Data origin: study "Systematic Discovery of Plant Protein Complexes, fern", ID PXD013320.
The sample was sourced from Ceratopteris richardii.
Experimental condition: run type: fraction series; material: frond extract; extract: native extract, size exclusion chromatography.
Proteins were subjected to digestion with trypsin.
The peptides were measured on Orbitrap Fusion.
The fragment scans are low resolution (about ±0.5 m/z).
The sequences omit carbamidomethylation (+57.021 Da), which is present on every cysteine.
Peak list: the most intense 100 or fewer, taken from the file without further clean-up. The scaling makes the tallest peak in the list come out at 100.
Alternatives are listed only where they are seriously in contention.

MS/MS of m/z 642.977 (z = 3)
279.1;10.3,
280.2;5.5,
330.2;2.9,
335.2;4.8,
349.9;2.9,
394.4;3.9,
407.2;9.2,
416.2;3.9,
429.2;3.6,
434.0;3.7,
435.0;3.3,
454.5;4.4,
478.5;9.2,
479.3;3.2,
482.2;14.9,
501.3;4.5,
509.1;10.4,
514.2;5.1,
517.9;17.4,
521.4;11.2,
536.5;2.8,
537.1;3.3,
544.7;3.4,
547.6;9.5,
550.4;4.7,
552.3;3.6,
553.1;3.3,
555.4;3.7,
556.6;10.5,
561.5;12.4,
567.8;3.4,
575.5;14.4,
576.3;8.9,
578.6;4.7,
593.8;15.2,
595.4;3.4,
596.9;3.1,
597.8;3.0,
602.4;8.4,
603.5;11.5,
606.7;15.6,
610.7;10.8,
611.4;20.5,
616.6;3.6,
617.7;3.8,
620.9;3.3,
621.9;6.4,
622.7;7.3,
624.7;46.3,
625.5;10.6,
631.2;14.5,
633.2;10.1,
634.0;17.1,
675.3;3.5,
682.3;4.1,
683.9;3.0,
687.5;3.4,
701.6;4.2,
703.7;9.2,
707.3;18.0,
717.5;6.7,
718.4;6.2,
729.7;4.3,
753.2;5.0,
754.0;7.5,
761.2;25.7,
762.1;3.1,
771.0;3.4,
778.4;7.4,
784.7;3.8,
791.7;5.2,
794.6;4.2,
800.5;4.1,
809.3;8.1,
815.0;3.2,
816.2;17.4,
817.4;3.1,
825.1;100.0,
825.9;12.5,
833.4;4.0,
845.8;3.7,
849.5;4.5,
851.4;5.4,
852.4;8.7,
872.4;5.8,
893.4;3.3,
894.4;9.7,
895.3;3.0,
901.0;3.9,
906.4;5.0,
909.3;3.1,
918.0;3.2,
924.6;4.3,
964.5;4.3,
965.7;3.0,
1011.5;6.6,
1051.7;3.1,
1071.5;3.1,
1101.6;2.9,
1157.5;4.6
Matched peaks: y2 = 279.1, y3 = 407.2, b10++ = 482.2, b11++ = 517.9, y4 = 521.4, y9++ = 556.6, b12++ = 575.5, b13++ = 610.7, b14++ = 703.7, y5 = 707.3, b8 = 717.5, b15++ = 761.2, y6 = 778.4, b16++ = 825.1, y7 = 893.4, y8 = 964.5, y8 M+1 = 965.7
Match: GAPHPASVVM(ox)ADAWNKPY
How sure: 0.99
Competing matches: -
Molecular formula: C87H127N23O25S; Theoretical neutral mass: 1925.9094 Da; Share of listed intensity explained: 34%; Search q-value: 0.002; Protein: Glycine cleavage system P protein (KP509_33G048300, A0A8T2QQG9); Residues: 964-981; Protein's organism: Ceratopteris richardii; Observed mass: 1925.909 Da; Specificity: one end was not made by the enzyme